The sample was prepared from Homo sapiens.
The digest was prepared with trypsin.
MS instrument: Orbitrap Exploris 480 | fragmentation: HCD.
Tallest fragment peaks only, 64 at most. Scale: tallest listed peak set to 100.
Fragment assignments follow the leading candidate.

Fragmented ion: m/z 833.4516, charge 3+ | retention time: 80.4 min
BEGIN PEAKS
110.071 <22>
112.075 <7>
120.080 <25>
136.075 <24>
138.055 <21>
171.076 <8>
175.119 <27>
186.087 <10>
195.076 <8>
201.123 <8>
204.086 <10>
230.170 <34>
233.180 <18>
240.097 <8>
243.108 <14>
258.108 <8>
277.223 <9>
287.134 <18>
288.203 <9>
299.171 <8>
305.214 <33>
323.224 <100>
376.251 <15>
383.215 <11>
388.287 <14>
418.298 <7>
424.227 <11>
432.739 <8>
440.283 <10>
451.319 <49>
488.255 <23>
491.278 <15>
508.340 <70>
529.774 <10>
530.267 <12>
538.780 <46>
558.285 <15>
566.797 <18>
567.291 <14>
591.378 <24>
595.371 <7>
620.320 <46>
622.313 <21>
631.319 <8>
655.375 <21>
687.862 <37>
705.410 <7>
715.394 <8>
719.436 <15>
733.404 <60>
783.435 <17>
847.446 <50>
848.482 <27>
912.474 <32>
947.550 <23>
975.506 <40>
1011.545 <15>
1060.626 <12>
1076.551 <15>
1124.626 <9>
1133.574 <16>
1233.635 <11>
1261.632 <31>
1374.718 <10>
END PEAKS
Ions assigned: int(QTG) = 287.134 | int(GQI) = 299.171 | tag ion = 305.214 | b1 = 376.251 | y1 = 451.319 | b2 = 491.278 | y2 = 508.340 | y3-CH4SO = 591.378 | b3 = 620.320 | y3 = 655.375 | a4 = 705.410 | b4-H2O = 715.394 | y4-CH4SO = 719.436 | b4 = 733.404 | y4 = 783.435 | b5 = 847.446 | y5-CH4SO = 848.482 | y5 = 912.474 | y6-CH4SO = 947.550 | b6 = 975.506 | y6 = 1011.545 | y7-CH4SO = 1060.626 | b7 = 1076.551 | y7 = 1124.626 | b8 = 1133.574 | a9 = 1233.635 | b9 = 1261.632 | b10 = 1374.718
Match: [+304.2071]-ADELNQTGQILVEQM[+15.9949]GK[+304.2071]
Confidence: very strong, 99%
Other possibilities: none
Elemental formula: C94[13C]14H182N24[15N]4O36S
Precursor error: -0.5 ppm
Intensity explained: 52%
Source protein: Utrophin (UTRN, P46939)
Location: 745-761
Organism: Homo sapiens
Observed mass: 2497.333 Da